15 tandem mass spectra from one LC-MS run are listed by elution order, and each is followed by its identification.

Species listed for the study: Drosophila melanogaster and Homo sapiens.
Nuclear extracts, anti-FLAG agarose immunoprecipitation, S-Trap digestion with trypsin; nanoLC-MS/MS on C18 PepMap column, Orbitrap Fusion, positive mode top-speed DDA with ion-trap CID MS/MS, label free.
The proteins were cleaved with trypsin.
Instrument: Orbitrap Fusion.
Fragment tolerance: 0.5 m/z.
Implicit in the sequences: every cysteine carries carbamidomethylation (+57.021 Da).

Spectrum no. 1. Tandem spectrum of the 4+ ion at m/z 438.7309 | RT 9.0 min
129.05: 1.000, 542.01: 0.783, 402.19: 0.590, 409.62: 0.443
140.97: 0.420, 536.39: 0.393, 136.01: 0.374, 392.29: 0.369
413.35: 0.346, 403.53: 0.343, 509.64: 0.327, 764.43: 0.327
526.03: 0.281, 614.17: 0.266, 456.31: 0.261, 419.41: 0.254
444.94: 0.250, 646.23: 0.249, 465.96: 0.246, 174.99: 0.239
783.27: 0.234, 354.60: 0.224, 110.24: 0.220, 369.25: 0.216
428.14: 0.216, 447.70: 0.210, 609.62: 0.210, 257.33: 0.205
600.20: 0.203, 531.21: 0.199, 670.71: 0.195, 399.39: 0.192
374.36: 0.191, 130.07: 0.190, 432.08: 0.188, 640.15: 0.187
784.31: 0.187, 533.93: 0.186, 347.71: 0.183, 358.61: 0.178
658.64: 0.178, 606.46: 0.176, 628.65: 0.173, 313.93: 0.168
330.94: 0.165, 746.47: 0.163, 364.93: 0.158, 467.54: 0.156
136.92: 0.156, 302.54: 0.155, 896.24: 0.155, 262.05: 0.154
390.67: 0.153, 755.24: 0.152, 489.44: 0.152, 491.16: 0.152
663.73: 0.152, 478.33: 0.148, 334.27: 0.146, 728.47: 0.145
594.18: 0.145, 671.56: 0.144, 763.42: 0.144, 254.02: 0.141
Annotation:
y1 +R 174.99
y3 +VK 402.19
y4 +E 531.21
y5 +D 646.23
y6 +H 783.27
y6(2+) 392.29
y10(2+) 614.17
y10(3+) 409.62
y12(2+) +ND 728.47
y13(3+) +A 509.64
y14(3+) +P 542.01
Top candidate: KPANDSDKIHDEVKR
Estimated confidence: firm, 99%
PTMs: none
Mass error: -1.0 ppm
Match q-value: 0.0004
Organism: Drosophila melanogaster

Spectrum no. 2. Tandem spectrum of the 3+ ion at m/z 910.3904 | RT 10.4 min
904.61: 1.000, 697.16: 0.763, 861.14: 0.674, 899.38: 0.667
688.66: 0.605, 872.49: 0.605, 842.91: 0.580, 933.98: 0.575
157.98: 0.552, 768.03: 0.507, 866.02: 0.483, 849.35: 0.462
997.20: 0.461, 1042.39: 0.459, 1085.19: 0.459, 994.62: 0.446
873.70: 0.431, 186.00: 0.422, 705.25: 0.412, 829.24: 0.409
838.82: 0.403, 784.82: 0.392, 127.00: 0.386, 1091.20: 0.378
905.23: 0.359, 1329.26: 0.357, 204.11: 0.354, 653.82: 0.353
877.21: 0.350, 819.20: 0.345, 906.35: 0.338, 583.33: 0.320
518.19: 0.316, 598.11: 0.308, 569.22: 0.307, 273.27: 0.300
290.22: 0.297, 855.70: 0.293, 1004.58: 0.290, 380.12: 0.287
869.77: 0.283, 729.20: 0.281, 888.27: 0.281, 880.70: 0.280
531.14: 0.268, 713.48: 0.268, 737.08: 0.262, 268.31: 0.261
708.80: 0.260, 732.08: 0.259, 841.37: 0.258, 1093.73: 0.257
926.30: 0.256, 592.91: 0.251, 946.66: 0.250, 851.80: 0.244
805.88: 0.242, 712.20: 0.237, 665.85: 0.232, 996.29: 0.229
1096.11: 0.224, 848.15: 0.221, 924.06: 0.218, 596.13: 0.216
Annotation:
y2 +DR 290.22
y6 705.25
y7 +N 819.20
y13(2+) 712.20
y19(2+) 1042.39
y24(3+) 872.49
b2 +NA 186.00
b3 +S 273.27
b12(2+) 653.82
b13(2+) +S 697.16
a2 157.98
b16(2+) or y16(2+) 855.70
prec-H2O(3+) 904.61
Top candidate: NASNQMHVHDTASNDSNSNTNSIDR
Estimated confidence: good, 90%
PTMs: none
Mass error: +0.1 ppm
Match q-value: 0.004
Organism: Drosophila melanogaster

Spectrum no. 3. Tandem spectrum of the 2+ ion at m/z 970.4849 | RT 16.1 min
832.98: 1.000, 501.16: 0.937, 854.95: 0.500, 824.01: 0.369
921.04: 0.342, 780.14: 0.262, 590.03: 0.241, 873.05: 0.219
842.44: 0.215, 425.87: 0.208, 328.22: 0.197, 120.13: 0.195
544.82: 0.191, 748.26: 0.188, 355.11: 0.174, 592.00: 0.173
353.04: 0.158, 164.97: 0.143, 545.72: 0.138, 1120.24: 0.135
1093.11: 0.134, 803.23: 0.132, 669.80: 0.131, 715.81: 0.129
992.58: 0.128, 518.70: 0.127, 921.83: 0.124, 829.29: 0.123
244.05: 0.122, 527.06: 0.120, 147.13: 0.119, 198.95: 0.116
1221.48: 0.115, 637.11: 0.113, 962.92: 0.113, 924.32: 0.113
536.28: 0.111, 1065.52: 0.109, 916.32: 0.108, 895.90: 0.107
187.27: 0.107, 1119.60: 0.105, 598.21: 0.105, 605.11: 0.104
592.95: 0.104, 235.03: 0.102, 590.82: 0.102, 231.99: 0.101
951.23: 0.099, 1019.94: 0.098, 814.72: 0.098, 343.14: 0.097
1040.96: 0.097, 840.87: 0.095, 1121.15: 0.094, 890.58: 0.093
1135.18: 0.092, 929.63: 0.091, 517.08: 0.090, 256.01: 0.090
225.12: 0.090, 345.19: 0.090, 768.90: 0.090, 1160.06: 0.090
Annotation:
y6 590.03
y8 +GT 748.26
y12 1120.24
y13 +T 1221.48
y18(2+) 832.98
b11 1093.11
y9-H2O 829.29
y18-H2O(2+) 824.01
b8-NH3 803.23
b9-H2O 873.05
y12 M+1 1121.15
Top candidate: FQPTSGTTATTVGTPSSATK
Estimated confidence: good, 90%
PTMs: none
Mass error: +0.9 ppm
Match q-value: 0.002
Organism: Drosophila melanogaster

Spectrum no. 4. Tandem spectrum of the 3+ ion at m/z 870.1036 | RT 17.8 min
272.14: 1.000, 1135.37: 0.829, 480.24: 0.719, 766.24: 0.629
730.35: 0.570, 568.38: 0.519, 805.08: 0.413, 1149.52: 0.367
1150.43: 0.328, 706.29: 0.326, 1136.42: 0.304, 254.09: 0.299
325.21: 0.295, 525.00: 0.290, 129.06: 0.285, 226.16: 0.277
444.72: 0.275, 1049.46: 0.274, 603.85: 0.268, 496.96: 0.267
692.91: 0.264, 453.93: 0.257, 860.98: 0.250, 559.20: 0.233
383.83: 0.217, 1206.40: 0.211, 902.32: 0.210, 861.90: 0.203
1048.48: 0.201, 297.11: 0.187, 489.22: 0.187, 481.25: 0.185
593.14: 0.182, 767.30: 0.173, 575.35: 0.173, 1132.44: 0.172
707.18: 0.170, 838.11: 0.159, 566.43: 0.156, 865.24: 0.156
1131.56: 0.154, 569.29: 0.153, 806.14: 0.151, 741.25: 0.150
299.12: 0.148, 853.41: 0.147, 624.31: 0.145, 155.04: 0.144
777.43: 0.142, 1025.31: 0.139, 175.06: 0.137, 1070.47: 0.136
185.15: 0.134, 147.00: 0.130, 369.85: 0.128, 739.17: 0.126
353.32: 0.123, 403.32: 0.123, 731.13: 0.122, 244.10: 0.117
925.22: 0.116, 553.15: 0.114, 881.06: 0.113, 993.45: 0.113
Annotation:
y1 +R 175.06
y4 +ANH 496.96
y7 +PGD 766.24
y7(2+) 383.83
y11 1135.37
y12 +A 1206.40
y12(2+) 603.85
y15(2+) +PGV 730.35
y19(2+) 902.32
b5 480.24
b6 +L 593.14
b6(2+) 297.11
b7 +L 706.29
b8(2+) +V 403.32
b9(2+) +T 453.93
b10(2+) +A 489.22
b11 +A 1048.48
b11(2+) 525.00
b12 +T 1149.52
b12-H2O 1131.56
b12-NH3 1132.44
b15-H2O(2+) 692.91
y18(3+) or y11(2+) 568.38
b5 M+1 481.25
b7 M+1 707.18
y7 M+1 767.30
y11 M+1 1136.42
b12 M+1 1150.43
Top candidate: HNNGGLLVTAATPGVAPNSAPGDANHR
Estimated confidence: firm, 99%
PTMs: none
Mass error: -0.5 ppm
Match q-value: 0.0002

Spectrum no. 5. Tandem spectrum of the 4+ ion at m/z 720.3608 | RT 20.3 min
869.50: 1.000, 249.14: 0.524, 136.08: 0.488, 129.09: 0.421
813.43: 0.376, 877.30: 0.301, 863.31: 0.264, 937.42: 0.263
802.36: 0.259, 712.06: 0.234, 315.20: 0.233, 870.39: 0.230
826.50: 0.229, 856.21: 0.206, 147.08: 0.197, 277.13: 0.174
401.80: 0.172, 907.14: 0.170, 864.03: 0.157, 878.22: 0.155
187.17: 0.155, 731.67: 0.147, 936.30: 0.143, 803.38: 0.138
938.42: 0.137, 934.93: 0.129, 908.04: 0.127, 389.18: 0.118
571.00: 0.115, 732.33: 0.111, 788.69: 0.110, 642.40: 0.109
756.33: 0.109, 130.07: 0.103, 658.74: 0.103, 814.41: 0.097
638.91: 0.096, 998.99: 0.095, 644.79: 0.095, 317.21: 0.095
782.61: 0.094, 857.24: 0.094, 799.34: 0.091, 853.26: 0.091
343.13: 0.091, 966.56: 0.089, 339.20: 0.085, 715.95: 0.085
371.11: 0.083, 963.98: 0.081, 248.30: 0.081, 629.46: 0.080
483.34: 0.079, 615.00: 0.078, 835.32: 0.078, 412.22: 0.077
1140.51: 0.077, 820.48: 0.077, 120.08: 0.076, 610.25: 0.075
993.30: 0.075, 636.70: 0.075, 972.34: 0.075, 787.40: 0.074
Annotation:
y1 +K 147.08
y3 +PA 315.20
y8 802.36
y8(2+) 401.80
y11 +PLK 1140.51
y11(2+) 571.00
y17(3+) 629.46
b5 615.00
b8 +VAA 856.21
b9 +H 993.30
b13(2+) 731.67
b14(2+) +Y 813.43
b15(2+) +I 869.50
y1-H2O 129.09
prec-H2O(4+) 715.95
immonium F 120.08
immonium Y 136.08
y8 M+1 803.38
b8 M+1 857.24
Top candidate: SCTHEVAAHPDQEYIPLKPFSGVPAK
Estimated confidence: good, 90%
PTMs: only the fixed ones
Mass error: +0.7 ppm
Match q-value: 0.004
Organism: Drosophila melanogaster

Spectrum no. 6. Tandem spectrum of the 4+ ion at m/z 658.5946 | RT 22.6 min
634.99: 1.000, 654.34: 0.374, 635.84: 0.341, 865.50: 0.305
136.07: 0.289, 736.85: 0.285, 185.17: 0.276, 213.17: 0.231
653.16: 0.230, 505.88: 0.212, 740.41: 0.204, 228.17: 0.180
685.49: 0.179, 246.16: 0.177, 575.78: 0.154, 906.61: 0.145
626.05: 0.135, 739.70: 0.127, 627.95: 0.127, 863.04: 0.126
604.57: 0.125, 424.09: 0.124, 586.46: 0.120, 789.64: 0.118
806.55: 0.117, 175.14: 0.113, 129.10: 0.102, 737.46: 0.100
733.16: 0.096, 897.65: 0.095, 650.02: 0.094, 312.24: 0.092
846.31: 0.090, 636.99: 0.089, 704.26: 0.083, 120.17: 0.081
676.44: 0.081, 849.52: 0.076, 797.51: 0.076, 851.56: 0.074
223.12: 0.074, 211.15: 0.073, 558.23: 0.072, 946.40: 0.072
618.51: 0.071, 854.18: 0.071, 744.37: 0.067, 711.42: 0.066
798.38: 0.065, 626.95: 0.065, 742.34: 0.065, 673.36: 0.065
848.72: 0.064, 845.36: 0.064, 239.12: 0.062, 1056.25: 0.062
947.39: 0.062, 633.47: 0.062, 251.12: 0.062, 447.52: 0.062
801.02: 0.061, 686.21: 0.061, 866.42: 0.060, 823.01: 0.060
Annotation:
y1 +R 175.14
y11(2+) 711.42
y12(2+) +G 739.70
y13(2+) +V 789.64
y18(2+) 1056.25
y19(3+) +P 736.85
b2 +HT 239.12
b2(2+) 120.17
b4 +AN 424.09
b8 846.31
y5-H2O 676.44
a2 211.15
prec-H2O(4+) 654.34
Top candidate: HTANPPVEAHVGWLLDTVEHRPR
Estimated confidence: good, 90%
PTMs: none
Mass error: +1.0 ppm
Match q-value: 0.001

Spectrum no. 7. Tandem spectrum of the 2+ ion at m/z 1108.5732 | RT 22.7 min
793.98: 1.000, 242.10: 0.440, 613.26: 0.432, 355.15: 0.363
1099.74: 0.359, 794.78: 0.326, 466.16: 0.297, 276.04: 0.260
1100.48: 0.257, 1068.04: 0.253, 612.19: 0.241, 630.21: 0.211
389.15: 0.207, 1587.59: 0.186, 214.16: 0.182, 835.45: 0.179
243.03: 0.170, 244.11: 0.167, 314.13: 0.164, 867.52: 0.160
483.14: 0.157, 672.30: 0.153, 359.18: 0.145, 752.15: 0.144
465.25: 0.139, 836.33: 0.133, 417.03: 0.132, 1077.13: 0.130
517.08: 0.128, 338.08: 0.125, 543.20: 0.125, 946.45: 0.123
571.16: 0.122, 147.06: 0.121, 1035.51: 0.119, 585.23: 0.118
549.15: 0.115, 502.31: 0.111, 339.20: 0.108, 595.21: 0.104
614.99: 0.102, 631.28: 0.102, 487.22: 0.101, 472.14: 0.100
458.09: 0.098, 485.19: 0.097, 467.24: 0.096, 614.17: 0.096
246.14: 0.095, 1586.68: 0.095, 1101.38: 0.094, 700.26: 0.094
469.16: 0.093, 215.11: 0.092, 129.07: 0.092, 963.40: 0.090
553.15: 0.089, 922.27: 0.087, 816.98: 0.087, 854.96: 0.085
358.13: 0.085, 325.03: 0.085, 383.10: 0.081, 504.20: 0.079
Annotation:
y1 +K 147.06
y2 +V 246.14
y3 +L 359.18
y4 +Q 487.22
y6 +GQ 672.30
y7 +Y 835.45
y8 +Q 963.40
y14 1586.68
y14(2+) 793.98
y15(2+) +M(+15.99) 867.52
b2 +QL 242.10
b3 +L 355.15
b4 +Q 483.14
b5 +M(+15.99) 630.21
y1-H2O 129.07
y4-H2O 469.16
y8-NH3 946.45
b3-NH3 338.08
b4-H2O 465.25
b4-NH3 466.16
b5-H2O 612.19
b5-NH3 613.26
a2 214.16
prec-H2O(2+) 1099.74
b4-NH3 M+1 467.24
b5-NH3 M+1 614.17
b5 M+1 631.28
Top candidate: QLLQM(+15.99)PPETQAQYGQQLVK
Estimated confidence: firm, 99%
PTMs: oxidation on M5
Mass error: +0.5 ppm
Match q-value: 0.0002
Organism: Drosophila melanogaster

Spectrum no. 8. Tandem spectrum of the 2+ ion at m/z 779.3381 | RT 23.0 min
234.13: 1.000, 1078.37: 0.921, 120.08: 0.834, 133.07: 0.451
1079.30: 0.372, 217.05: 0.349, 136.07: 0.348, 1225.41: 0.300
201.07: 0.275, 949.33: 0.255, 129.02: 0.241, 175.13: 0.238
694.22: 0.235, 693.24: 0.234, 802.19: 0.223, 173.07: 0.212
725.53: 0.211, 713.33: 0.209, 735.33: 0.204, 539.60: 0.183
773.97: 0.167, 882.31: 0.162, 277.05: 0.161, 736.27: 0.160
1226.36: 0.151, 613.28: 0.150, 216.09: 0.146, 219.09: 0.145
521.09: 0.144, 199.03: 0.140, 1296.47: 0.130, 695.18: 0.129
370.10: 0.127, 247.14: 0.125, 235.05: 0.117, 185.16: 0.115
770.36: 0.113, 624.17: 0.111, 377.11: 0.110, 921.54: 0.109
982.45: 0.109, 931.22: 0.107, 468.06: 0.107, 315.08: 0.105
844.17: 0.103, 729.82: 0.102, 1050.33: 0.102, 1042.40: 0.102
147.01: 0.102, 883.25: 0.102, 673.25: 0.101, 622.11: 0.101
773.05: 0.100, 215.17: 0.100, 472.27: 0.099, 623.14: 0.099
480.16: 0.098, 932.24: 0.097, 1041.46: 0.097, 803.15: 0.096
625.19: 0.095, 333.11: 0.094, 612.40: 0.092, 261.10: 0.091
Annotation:
y1 +N 133.07
y2 +T 234.13
y3 +V 333.11
y4 +F 480.16
b5 673.25
b6 +E 802.19
b7 +F 949.33
b8 +E 1078.37
b9 +F 1225.41
y2-H2O 216.09
y2-NH3 217.05
y3-H2O 315.08
b7-H2O 931.22
prec-H2O(2+) 770.36
immonium F 120.08
b6 M+1 803.15
b8 M+1 1079.30
b9 M+1 1226.36
Top candidate: EREEEEFEFVTN
Estimated confidence: firm, 99%
PTMs: none
Mass error: -0.9 ppm
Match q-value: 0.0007
Organism: Drosophila melanogaster

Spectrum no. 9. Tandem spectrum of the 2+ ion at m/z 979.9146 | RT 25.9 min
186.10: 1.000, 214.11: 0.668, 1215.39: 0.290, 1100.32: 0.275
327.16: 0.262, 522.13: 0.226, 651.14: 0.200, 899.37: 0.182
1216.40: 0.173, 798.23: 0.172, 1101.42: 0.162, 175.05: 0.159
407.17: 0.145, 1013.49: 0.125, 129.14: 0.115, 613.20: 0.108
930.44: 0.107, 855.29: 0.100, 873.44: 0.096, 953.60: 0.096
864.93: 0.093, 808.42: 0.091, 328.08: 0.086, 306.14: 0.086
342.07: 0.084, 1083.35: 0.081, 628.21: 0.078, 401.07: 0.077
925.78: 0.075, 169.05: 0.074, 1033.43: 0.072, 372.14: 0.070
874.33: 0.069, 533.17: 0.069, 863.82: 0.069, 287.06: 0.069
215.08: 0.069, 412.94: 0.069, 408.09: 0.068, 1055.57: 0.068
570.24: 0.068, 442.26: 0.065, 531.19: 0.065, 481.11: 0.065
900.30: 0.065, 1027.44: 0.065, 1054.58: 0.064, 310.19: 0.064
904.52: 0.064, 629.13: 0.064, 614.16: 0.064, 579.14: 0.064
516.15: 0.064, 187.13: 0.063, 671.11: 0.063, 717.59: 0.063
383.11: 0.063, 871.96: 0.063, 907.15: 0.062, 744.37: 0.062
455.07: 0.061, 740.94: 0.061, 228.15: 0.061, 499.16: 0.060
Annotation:
y1 +R 175.05
y2 +M 306.14
y3 +T 407.17
y4 +D 522.13
y5 +E 651.14
y6 +F 798.23
y7 +T 899.37
y8 +N 1013.49
y9 +S 1100.32
y10 +D 1215.39
y15(2+) 873.44
b2 +NV 214.11
b3 +L 327.16
b4 +D 442.26
b5 +G 499.16
b6 +N 613.20
b7 +M 744.37
y9-NH3 1083.35
b3-NH3 310.19
b5-H2O 481.11
a2 186.10
y7 M+1 900.30
y9 M+1 1101.42
y10 M+1 1216.40
Top candidate: NVLDGNMDSNTFEDTMR
Estimated confidence: firm, 99%
PTMs: none
Mass error: +0.0 ppm
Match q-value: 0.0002
Organism: Drosophila melanogaster

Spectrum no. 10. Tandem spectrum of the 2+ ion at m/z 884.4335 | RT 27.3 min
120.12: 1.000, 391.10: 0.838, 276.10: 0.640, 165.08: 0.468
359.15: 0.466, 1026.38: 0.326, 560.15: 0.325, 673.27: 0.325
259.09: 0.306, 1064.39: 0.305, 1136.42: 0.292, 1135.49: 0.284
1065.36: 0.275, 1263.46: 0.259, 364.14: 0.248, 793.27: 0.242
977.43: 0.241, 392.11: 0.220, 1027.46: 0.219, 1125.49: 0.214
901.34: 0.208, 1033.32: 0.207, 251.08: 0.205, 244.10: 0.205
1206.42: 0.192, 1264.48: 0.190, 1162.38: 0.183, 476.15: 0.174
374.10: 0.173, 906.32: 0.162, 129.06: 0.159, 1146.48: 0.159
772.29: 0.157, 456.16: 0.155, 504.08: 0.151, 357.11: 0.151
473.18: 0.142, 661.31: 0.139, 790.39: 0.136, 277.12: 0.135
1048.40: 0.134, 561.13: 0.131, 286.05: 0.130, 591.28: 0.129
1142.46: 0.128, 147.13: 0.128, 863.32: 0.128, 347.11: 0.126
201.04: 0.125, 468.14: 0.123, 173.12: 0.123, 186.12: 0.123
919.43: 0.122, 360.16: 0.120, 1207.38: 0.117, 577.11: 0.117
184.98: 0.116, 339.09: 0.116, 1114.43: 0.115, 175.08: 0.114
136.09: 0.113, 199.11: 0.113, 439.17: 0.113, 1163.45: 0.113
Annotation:
y1 +R 175.08
y4 +EIC 577.11
y6 +TD 793.27
y7 +L 906.32
y8 +A 977.43
y9 +A 1048.40
y10 +N 1162.38
b2 +SY 251.08
b3 +L 364.14
y4-NH3 560.15
immonium Y 136.09
y4-NH3 M+1 561.13
y10 M+1 1163.45
Top candidate: SYLLENAALTDEICR
Estimated confidence: good, 90%
Alternatives: FQDLGAAYEVLSNPDK as its M+1 isotope - speculative, 5%
The evidence is split between these peptides.
PTMs: only the fixed ones
Mass error: +0.9 ppm
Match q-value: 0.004
Organism: Drosophila melanogaster

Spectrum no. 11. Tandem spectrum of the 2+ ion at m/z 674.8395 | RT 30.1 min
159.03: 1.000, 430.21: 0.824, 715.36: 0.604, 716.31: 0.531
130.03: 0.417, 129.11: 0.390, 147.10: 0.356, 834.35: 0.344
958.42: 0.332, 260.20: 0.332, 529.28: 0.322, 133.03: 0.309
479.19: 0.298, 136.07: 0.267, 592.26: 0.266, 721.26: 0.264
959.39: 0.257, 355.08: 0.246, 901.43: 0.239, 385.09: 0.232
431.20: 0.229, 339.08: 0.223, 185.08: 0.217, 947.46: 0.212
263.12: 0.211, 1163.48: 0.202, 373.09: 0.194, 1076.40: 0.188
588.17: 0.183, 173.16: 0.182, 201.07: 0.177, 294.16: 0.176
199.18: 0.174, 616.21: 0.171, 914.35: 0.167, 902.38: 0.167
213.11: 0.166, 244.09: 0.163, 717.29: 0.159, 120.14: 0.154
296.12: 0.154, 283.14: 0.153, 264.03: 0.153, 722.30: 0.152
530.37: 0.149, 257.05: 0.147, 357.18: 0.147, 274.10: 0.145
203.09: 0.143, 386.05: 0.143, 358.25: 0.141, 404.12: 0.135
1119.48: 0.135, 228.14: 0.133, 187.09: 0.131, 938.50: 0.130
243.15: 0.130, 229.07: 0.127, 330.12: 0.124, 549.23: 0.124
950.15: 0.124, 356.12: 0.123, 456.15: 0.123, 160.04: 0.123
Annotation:
y1 +K 147.10
y2 +I 260.20
y4 +GI 430.21
y5 +V 529.28
y6 +W 715.36
y7 +W 901.43
y8 +G 958.42
y1-H2O 129.11
y1-NH3 130.03
b5-H2O 616.21
a2 203.09
b3-H2O or y3 373.09
immonium W 159.03
y4 M+1 431.20
y5 M+1 530.37
y7 M+1 902.38
y8 M+1 959.39
Top candidate: ETCGWWVGIIK
Estimated confidence: firm, 99%
PTMs: only the fixed ones
Mass error: -0.1 ppm
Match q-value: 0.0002

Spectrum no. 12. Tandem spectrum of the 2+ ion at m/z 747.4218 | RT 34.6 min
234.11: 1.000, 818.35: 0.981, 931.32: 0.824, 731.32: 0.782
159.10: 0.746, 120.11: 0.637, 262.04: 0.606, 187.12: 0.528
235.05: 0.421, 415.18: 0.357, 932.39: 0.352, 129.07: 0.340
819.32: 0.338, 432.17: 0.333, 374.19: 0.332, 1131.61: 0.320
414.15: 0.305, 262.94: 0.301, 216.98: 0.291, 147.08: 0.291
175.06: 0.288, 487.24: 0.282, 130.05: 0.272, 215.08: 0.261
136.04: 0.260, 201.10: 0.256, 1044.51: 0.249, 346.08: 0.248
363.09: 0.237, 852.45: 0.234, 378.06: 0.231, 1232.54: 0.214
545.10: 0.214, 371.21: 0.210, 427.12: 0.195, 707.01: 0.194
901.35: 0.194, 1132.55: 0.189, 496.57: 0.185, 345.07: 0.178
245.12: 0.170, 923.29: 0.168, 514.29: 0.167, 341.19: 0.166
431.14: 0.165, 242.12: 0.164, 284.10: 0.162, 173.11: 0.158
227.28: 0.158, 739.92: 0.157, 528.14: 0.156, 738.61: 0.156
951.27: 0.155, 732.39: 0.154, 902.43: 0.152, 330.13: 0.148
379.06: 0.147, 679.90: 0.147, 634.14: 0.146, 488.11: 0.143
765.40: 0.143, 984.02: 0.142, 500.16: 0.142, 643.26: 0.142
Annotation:
y1 +K 147.08
y4 +GVA 374.19
y5 +L 487.24
y7 +PF 731.32
y8 +S 818.35
y9 +I 931.32
y10 +L 1044.51
y11 +S 1131.61
y12 +T 1232.54
b2 +NF 262.04
b3 +T 363.09
y1-H2O 129.07
y2-NH3 201.10
b2-NH3 245.12
b3-H2O 345.07
b3-NH3 346.08
b4-H2O 432.17
b5-H2O 545.10
a2 234.11
prec-H2O(2+) 738.61
immonium F 120.11
y7 M+1 732.39
y8 M+1 819.32
y9 M+1 932.39
y11 M+1 1132.55
Top candidate: NFTSLISPFLGVAK
Estimated confidence: firm, 99%
PTMs: none
Mass error: +0.1 ppm
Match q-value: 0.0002
Organism: Drosophila melanogaster

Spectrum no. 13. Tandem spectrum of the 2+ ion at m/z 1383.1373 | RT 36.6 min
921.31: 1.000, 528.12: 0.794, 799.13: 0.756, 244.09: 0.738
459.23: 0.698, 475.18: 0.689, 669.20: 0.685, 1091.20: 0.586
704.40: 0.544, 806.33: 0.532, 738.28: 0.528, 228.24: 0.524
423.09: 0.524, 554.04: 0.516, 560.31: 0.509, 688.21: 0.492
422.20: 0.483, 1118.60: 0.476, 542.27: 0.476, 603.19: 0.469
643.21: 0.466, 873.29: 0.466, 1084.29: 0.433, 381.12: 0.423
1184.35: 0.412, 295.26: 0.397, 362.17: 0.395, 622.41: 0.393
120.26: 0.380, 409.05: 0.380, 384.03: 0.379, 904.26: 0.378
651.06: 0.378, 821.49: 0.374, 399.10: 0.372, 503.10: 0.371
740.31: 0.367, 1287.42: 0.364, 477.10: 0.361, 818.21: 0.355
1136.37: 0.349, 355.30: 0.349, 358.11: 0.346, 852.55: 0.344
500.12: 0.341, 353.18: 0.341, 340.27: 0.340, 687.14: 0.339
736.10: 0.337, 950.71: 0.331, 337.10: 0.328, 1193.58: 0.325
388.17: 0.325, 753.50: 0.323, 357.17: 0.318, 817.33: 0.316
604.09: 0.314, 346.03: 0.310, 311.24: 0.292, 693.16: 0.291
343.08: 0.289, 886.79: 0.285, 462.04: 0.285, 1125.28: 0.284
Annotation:
y2 +PK 244.09
y3 +N 358.11
y4 +T 459.23
y5 +T 560.31
b3 +NFH 399.10
b4 +E 528.12
b5 +D 643.21
b6 +Y 806.33
b7 +D 921.31
b8 +Y 1084.29
b3-H2O 381.12
b7-NH3 904.26
y8 or b14(2+) 873.29
Top candidate: NFHEDYDYATVLNYFEALTTNPK
Estimated confidence: firm, 99%
PTMs: none
Mass error: -2.0 ppm
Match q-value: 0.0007
Organism: Drosophila melanogaster

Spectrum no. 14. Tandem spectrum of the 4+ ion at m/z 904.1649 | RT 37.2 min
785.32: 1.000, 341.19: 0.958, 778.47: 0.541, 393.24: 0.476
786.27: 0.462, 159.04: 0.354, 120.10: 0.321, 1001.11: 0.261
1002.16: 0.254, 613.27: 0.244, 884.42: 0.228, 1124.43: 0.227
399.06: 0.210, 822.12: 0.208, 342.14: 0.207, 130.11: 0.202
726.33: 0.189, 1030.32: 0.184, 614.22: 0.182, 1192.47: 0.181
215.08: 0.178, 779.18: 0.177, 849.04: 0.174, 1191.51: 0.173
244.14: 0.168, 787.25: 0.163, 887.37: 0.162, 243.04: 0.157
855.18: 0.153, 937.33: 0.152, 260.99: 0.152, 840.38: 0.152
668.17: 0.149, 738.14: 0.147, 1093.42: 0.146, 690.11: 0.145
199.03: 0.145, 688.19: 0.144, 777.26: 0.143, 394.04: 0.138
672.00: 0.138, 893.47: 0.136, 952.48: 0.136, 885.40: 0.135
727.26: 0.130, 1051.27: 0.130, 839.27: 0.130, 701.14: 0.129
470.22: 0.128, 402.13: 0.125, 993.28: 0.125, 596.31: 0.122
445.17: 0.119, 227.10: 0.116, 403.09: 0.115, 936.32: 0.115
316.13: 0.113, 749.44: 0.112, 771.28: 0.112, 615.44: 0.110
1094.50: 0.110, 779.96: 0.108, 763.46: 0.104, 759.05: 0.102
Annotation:
y2 +PK 244.14
y3 +P 341.19
y4 +E 470.22
y6 +SM 688.19
y7 +P 785.32
y7(2+) 393.24
y8 +V 884.42
y15(2+) 778.47
y16(2+) +S 822.12
b2 +IE 243.04
b13(2+) 690.11
b14(2+) +F 763.46
b16(2+) +ME 893.47
y1-NH3 130.11
y2-NH3 227.10
b7-H2O 726.33
a2 215.08
a9 952.48
immonium F 120.10
immonium W 159.04
y7 M+1 786.27
y8 M+1 885.40
Top candidate: IEDADVTHVLVEGFMEWSPEGDGSEVPSMEPPK
Estimated confidence: good, 90%
PTMs: none
Mass error: +0.8 ppm
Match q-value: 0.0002
Organism: Drosophila melanogaster

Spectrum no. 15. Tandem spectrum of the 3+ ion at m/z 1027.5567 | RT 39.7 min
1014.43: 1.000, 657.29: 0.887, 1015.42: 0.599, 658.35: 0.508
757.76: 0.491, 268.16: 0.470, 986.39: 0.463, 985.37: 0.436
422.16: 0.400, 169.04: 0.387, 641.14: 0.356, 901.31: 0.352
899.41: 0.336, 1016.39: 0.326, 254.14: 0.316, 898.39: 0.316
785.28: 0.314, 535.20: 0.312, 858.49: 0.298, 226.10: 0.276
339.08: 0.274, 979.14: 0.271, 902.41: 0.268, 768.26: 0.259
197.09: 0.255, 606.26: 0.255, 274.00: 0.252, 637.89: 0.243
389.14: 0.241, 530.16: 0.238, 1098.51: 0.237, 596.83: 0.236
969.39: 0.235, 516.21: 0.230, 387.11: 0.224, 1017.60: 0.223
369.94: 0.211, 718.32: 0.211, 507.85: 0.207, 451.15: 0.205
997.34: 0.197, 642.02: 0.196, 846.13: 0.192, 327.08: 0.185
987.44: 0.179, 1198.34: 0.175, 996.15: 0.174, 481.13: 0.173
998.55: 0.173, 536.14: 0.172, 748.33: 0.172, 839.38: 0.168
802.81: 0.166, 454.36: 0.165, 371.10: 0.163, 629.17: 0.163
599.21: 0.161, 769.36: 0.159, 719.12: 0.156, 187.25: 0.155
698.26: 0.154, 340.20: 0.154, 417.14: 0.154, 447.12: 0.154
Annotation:
y4 447.12
y6 +PL 657.29
y7 +Q 785.28
y8 +I 898.39
y10 +LS 1098.51
y14(2+) 757.76
b2 +IC 274.00
b3 +L 387.11
b4 +E 516.21
b7 +EQQ 901.31
b8 +L 1014.43
y7-NH3 768.26
b8-NH3 997.34
a8 986.39
y9 or y19(2+) 985.37
y7-NH3 M+1 769.36
b8 M+1 1015.42
Top candidate: ICLEEQQLPVAATLPVGYLSIQPLGWGK
Estimated confidence: good, 90%
PTMs: only the fixed ones
Mass error: +2.2 ppm
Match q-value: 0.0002
Organism: Drosophila melanogaster